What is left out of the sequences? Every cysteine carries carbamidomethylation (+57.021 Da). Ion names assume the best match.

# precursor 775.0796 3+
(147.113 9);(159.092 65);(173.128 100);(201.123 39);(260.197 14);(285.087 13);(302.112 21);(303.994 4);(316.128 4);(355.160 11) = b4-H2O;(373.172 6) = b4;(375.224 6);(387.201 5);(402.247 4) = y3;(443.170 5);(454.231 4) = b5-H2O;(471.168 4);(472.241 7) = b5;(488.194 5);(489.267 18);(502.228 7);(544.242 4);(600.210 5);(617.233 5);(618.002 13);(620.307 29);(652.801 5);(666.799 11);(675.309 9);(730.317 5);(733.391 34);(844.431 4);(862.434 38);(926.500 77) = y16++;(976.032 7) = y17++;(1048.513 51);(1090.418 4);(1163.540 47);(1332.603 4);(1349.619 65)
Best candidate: EATAVPPQDLLDRLSSLDNLR (prob. 0.60) or another sequence or form (prob. 0.40)

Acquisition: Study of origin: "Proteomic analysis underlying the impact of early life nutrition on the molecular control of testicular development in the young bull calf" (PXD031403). The sample material stems from Bos taurus. The sample: material: testes parenchyma. Cleaved with trypsin. MS2 spectra: HCD, acquired on Q Exactive.